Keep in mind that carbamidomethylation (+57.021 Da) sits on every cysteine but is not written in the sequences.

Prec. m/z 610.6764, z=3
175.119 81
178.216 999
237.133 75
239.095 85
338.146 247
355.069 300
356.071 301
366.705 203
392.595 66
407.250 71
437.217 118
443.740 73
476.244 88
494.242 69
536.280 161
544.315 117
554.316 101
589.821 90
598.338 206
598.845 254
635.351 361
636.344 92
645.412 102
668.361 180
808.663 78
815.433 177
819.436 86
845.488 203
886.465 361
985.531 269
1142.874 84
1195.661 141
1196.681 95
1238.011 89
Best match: AEHVVVPIVAFNK(gg)HR (confidence 0.99)
Chemical formula: C83H132N26O21
Backbone bonds with an ion: 11 of 14
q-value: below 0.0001
From protein: MORC family CW-type zinc finger protein 3 (MORC3, Q14149)
Location: 140-154
Organism: Homo sapiens
Measured neutral mass: 1829.007 Da
Residues the ladder does not order: A1-H3, K13-H14
Annotation:
175.119 → y1
237.133 → int. HV
338.146 → b3
366.705 → b7++
437.217 → b4
443.740 → y6++
536.280 → b5
554.316 → y3
589.821 → y9-NH3++
598.338 → y9++
598.845 → y9++ iso1
635.351 → b6
668.361 → y4
815.433 → y5
845.488 → b8
886.465 → y6
985.531 → y7
1195.661 → y9

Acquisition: Derived from Homo sapiens. Sample conditions: strain: HEK293T; material: cells; genotype: mysterin RING finger mutant (H4014N) overexpression; extract: K-ε-GG ubiquitin remnant peptide enrichment. Proteolytic enzyme: trypsin. Run on Orbitrap Fusion Lumos, fragmented with HCD.